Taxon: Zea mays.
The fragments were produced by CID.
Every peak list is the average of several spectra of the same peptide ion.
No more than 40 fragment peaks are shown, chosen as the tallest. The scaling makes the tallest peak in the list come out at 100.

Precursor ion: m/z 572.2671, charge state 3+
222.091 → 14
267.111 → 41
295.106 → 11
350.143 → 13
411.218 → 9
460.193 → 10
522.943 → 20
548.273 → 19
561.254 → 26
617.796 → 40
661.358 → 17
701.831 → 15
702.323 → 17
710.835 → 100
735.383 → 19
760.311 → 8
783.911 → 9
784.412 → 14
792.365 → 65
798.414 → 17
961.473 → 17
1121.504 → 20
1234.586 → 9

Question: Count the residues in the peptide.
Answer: It has 12 residues.

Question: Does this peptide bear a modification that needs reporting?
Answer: Yes: carbamidomethylation on C5.

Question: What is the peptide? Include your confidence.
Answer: MYWLC(+57.02)YHIHTYK (confidence 0.99)

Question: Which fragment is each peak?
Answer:
267.111: a2
295.106: b2
350.143: int(YW)
411.218: y3
460.193: int(WLC(+57.02))
548.273: y4
561.254: y8²⁺
617.796: y9²⁺
661.358: y5
701.831: y10-H2O²⁺
702.323: y10-NH3²⁺
710.835: y10²⁺
792.365: y11²⁺
798.414: y6
961.473: y7
1121.504: y8
1234.586: y9

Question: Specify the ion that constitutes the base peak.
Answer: The ion y10²⁺ accounts for m/z 710.835: the last 10 residues (WLCYHIHTYK), charge 2+.

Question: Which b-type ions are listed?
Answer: b2.

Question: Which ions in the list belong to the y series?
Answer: y3, y4, y5, y6, y7, y8, y9, y10 and y11.